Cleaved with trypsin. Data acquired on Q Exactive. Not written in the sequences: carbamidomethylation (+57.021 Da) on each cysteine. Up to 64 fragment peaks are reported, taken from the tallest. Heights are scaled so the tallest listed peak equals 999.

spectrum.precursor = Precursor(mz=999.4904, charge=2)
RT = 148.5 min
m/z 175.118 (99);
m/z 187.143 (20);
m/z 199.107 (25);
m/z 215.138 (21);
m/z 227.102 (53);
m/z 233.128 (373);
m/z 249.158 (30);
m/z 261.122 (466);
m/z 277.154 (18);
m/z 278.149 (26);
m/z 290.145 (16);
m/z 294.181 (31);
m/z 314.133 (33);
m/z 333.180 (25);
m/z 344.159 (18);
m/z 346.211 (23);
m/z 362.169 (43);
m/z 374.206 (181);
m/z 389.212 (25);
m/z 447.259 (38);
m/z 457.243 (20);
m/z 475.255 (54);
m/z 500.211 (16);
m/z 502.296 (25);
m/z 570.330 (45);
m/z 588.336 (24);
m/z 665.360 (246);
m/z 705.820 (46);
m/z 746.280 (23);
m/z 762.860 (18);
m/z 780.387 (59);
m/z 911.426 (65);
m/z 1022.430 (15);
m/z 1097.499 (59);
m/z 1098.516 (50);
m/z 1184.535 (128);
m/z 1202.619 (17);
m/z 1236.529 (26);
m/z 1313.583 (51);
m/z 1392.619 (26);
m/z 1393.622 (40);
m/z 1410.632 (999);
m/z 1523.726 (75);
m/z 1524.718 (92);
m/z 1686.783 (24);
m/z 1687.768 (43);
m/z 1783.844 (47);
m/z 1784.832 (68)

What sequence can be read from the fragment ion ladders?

In neutral form, the 2+ precursor at m/z 999.4904 has a mass of 1996.966 Da.

y series, reading in from the C-terminus, initial value water plus a proton (19.018):
y1 175.118: +156.100 = R
y2 290.145: +115.027 = D
y3 389.212: +99.067 = V
y4 502.296: +113.084 = L/I
y5 665.360: +163.064 = Y
y6 780.387: +115.027 = D
y7 911.426: +131.039 = M
y8 1097.499: +186.073 = W
y9 1184.535: +87.036 = S
y10 1313.583: +129.048 = E
y11 1410.632: +97.049 = P
y12 1523.726: +113.094 = L/I
y13 1686.783: +163.057 = Y
y14 1783.844: +97.061 = P
Subtract the last y ion from the whole peptide (MH+): 214.13 = possibly L/I + T

Start at 1.007 (a proton) and follow the b series from the N-terminus:
b2 215.138: +214.131 = possibly L/I + T
b4 475.255: +260.117 = possibly L/I + M(+15.99), or P + Y
b5 588.336: +113.081 = L/I

What the steps support is <214.131>PYLPESWMDYLVDR; they leave the rest open. L stands for leucine or isoleucine, which have the same mass.

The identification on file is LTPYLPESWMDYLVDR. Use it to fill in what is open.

Gap 214.131 -> LT (214.132)
Its calculated mass is 1996.960 Da, and the precursor gives 1996.966.

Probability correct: 0.99
Annotation: 175.118 [y1], 290.145 [y2], 389.212 [y3], 502.296 [y4], 665.360 [y5], 780.387 [y6], 911.426 [y7], 1097.499 [y8], 1184.535 [y9], 1313.583 [y10], 1410.632 [y11], 705.820 [y11 2+], 1523.726 [y12], 1686.783 [y13], 1783.844 [y14], 215.138 [b2], 475.255 [b4], 588.336 [b5], 1392.619 [y11-H2O], 1393.622 [y11-NH3], 294.181 [b3-H2O], 457.243 [b4-H2O], 570.330 [b5-H2O], 187.143 [a2], 447.259 [a4], 199.107 [int TP], 227.102 [int PE], 233.128 [int PY-CO], 249.158 [int YL-CO], 261.122 [int PY], 277.154 [int YL], 314.133 [int PES], 344.159 [int TPY-H2O], 362.169 [int TPY], 374.206 [int PYL], 500.211 [int PESW], 746.280 [int PESWMD], 1524.718 [y12 isotope], 1784.832 [y14 isotope]